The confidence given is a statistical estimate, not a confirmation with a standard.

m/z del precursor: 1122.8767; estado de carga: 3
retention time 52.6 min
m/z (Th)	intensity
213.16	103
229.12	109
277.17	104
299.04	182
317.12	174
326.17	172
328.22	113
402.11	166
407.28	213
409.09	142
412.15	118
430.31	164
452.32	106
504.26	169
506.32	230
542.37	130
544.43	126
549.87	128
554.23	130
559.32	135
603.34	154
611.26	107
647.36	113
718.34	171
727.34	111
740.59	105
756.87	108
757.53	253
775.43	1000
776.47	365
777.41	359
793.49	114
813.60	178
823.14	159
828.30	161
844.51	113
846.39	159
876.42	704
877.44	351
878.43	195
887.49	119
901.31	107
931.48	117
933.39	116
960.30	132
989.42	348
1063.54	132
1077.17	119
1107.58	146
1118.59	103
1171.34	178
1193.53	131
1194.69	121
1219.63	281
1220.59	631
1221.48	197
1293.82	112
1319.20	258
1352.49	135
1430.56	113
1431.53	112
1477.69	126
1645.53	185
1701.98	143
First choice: SASAIESFASELVESSAGPVEVTELTGPDVMEK
How sure: 0.90
Competing matches: none found
Modified residues: none | Matched intensity: 42% | Bonds covered: 13 of 32 | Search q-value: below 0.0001 | Protein match: Protein disulfide-isomerase 2-3 (PDIL2-3, O48773) | Protein positions: 256-288 | Protein's organism: Arabidopsis thaliana
Annotated peaks: y7 = 775.43 | y8 = 876.42 | y7+i = 776.47 | y8+i = 877.44 | y9 = 989.42 | y11 = 1219.63 | y4 = 506.32 | y3 = 407.28 | b4 = 317.12 | y6 = 718.34 | b5 = 430.31 | b9-18 = 846.39 | y5-18 = 603.34 | b6 = 559.32 | b12 = 1193.53 | b12+i = 1194.69 | b10-18 = 933.39 | b8 = 793.49 | y10 = 1118.59

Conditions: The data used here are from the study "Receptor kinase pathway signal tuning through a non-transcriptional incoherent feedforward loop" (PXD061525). Sample organism: Arabidopsis thaliana. Recorded for this sample: treatment: CLE45 peptide; material: roots; dose: 20 nM; time: 3 h treatment; extract: anti-GFP immunoprecipitate, gel lane 15-250 kDa. The digestion used trypsin. MS/MS acquired on Orbitrap Fusion. Fragment tolerance: 0.5 m/z.